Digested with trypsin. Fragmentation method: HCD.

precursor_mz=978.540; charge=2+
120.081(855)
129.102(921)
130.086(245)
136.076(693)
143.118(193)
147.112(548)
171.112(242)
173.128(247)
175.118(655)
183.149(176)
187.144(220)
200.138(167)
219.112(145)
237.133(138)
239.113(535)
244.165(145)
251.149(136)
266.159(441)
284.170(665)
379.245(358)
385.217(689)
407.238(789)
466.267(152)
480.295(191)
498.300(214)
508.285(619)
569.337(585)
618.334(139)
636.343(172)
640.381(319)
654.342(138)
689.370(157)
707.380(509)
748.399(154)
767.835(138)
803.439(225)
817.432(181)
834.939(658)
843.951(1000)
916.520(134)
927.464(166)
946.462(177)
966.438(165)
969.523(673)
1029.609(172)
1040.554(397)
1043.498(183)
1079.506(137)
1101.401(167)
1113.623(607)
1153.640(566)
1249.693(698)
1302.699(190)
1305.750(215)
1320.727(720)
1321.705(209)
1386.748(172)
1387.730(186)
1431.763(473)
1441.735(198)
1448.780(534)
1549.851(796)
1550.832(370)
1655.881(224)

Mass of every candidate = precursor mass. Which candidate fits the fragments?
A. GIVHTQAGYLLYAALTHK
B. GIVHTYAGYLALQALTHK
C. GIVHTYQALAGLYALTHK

A, that is, GIVHTQAGYLLYAALTHK. Matching the b and y ions to the spectrum gives 22 for A, 12 for B and 12 for C.

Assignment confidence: 99%
Assigned peaks: y1-H2O = 129.102, y1-NH3 = 130.086, Y immonium = 136.076, a2 = 143.118, y1 = 147.112, b2 = 171.112, VH internal = 237.133, HT internal = 239.113, y2-H2O = 266.159, y2 = 284.170, a4 = 379.245, y3 = 385.217, b4 = 407.238, y4-H2O = 480.295, y4 = 498.300, b5 = 508.285, y5 = 569.337, b6-H2O = 618.334, b6 = 636.343, y6 = 640.381, b7-H2O = 689.370, b7 = 707.380, y7 = 803.439, y15-H2O^2 = 834.939, y15^2 = 843.951, y8 = 916.520, b9 = 927.464, p-H2O^2 = 969.523, y9 = 1029.609, b10 = 1040.554, b11 = 1153.640, y11 = 1249.693, y12-H2O = 1302.699, y12 = 1320.727, b13 = 1387.730, y13-NH3 = 1431.763, b14-NH3 = 1441.735, y13 = 1448.780, b16-NH3 = 1655.881